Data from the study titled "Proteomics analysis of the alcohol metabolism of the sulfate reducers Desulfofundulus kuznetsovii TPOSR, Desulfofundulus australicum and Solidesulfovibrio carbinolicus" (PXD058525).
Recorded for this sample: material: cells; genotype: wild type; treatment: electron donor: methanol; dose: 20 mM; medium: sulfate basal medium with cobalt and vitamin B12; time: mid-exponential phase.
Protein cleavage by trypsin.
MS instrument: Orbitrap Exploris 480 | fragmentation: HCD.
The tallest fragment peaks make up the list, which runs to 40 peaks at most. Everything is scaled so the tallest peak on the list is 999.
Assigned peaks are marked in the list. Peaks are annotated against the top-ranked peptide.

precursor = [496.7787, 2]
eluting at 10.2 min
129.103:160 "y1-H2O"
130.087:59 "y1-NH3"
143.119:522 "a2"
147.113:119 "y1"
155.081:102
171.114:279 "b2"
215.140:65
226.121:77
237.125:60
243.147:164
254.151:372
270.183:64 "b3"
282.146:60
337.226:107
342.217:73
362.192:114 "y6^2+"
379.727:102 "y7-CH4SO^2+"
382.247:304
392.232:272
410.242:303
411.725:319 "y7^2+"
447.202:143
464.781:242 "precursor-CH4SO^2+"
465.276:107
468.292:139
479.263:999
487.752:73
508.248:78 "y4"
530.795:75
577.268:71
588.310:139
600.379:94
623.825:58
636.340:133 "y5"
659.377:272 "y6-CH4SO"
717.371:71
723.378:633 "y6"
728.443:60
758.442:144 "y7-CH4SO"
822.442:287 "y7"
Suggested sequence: GLVSKDM[Oxidation]VK 99%
Molecular formula: C42H77N11O14S
Precursor mass error: +5.7 ppm
Matched intensity: 47%
Bond coverage: 5 of 8
Observed mass: 991.543 Da
Order not fixed by the main ion series: G1-L2, D6-V8